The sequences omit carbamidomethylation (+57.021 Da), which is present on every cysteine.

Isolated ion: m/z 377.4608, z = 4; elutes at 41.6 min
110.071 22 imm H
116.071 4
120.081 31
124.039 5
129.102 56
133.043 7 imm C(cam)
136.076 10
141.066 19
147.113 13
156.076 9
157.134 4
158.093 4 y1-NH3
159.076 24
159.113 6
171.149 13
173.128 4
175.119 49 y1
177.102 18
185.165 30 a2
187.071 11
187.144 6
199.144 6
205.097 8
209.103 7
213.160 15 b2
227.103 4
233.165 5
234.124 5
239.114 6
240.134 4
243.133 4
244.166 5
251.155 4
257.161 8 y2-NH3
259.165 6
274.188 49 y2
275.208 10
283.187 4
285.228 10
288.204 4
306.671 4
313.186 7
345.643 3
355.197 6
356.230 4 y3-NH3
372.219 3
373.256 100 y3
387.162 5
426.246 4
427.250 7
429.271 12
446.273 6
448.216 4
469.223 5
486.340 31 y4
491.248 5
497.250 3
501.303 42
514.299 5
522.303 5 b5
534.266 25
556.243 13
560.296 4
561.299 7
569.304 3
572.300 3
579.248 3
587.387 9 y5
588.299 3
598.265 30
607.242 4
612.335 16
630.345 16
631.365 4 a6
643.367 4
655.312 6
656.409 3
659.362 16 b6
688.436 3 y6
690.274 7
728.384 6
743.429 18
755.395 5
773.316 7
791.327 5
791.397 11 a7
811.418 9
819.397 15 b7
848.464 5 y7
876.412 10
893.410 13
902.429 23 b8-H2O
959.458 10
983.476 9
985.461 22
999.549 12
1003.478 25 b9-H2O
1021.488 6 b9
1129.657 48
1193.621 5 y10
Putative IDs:
  VLTHAHCTTIVVR [99%]
Error: +0.3 ppm
Intensity explained: 37%
Backbone bonds with an ion: 10 of 12
Observed mass: 1505.814 Da
Residues the ladder does not order: V1-L2, H4-A5

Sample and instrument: The protease here was trypsin. Acquisition instrument: Orbitrap Exploris 480.